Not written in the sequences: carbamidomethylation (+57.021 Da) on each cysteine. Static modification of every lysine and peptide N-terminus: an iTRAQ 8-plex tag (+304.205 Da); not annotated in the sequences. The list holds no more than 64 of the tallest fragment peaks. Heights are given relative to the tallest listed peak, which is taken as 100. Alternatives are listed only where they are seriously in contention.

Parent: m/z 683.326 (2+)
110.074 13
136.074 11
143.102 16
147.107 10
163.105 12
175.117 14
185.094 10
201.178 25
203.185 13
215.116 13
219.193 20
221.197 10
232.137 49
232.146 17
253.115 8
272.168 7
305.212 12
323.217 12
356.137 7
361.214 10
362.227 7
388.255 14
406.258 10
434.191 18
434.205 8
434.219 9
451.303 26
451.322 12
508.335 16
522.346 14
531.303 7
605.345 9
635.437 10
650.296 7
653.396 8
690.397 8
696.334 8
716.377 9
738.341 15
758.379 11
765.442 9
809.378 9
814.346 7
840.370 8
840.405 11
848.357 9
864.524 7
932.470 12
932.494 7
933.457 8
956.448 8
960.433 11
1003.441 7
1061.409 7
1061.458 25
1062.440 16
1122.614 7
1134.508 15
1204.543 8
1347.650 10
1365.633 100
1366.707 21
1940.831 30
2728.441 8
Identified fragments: 175.117 y1 +R | 232.137 y2 +G | 434.205 y4 +SN(+0.98) | 406.258 b1 +T | 716.377 b3 +FY | 932.470 b5 +TD | 1134.508 b7 +SN(+0.98) | 215.116 y2-NH3 | 136.074 imm Y | 305.212 tag ion
Peptide: TFYTDSN(+0.98)GR
ID confidence: confident, 99%
Formula: C52[13C]7H88N15[15N]O21
Monoisotopic mass: 1364.6515 Da
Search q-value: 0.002
Residues the ladder does not order: F2-Y3, T4-D5, S6-N7

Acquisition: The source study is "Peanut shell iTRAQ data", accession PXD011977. The sample was taken from Arachis hypogaea. Sample details: run type: fraction series; material: shell; extract: high-pH reversed-phase peptide fraction; itraq channels: mixed treatment conditions. The sample was digested using trypsin. Instrument used: TripleTOF 5600.